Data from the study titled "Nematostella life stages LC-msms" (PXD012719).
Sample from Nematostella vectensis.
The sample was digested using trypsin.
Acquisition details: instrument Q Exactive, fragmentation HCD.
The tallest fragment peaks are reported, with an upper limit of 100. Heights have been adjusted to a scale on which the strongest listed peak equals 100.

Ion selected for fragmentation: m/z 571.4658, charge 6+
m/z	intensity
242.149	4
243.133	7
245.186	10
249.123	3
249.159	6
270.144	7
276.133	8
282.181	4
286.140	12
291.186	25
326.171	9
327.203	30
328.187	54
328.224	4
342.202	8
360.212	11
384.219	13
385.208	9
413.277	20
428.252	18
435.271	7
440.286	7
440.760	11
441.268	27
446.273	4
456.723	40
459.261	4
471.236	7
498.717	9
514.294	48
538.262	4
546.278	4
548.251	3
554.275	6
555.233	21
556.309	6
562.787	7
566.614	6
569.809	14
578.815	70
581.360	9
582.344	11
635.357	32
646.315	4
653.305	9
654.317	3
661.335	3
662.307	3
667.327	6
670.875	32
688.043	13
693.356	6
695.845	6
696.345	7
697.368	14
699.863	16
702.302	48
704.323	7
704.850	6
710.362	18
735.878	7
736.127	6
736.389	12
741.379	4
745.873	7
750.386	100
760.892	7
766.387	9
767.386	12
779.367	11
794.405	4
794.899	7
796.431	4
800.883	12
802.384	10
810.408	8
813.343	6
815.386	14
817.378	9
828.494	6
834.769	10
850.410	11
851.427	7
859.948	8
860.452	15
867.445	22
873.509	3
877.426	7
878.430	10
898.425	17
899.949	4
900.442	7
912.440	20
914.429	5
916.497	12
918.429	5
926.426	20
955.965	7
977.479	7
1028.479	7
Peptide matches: {"GVEVVSDVHPDHAHILSYQALEFLADLHRR": "probable"}
PTMs: none
Monoisotopic mass: 3422.7484 Da
Matched intensity: 31%
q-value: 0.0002
Protein match: Malate synthase (NEMVEDRAFT_v1g160432, A7RM90)
Protein positions: 8-37
Taxon: Nematostella vectensis
Assigned peaks:
581.360: y4
291.186: y4++
384.219: y6++
440.760: y7++
514.294: y8++
578.815: y9++
635.357: y10++
670.875: y11++
859.948: y14++
916.497: y15++
834.769: y21+++
286.140: b3
385.208: b4
569.809: y9-H2O++
767.386: b8-H2O
328.187: int(VEV)
435.271: int(AHIL)
860.452: y14++ isotope